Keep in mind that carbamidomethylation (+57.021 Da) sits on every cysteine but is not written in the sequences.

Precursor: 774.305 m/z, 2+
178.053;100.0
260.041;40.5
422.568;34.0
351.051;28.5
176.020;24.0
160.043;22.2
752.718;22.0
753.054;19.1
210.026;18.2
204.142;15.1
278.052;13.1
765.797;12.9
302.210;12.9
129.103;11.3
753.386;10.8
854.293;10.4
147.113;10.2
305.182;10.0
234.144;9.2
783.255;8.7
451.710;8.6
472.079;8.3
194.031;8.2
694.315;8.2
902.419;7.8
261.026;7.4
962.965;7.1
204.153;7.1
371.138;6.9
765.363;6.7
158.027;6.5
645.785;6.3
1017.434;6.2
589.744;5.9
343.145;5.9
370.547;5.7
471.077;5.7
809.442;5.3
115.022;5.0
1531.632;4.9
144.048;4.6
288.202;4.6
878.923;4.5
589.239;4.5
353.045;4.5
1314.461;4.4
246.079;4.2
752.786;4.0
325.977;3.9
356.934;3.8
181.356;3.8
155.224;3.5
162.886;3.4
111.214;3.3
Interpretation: CN[-17.0265]LCDHACTQASK
Assignment confidence: highly likely, 90%
Modifications: ammonia loss on N2
Molecular formula: C59H94N20O23S3
Calculated monoisotopic mass: 1546.5963 Da
Matched intensity: 23%
Backbone bonds with an ion: 9 of 12
Protein: BCL11 transcription factor A (BCL11A, Q9H165)
Protein positions: 407-419
Organism: Homo sapiens
Stretches of unproven order: C1-N2, C8-Q10
Assigned peaks: 129.10 is y1-H2O+ | 147.11 is y1+ | 234.14 is y2+ | 305.18 is y3+ | 343.15 is a3+ | 371.14 is b3+ | 451.71 is y8++ | 589.24 is y10++ | 589.74 is y10++ iso1 | 645.79 is y11++ | 694.32 is y6+ | 765.36 is y7+ | 765.80 is precursor-NH3++ | 783.26 is b6+ | 854.29 is b7+ | 902.42 is y8+ | 1017.43 is y9+ | 1314.46 is b11+

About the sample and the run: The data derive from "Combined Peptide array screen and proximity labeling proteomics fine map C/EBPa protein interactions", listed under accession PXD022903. The specimen is from Homo sapiens. The sample: strain: NB4; material: cells; extract: neutravidin pulldown of biotinylated proteins; method: BioID, label-free DDA, Q Exactive HF-X. Digestion of the proteins employed trypsin. Fragmentation mode: HCD.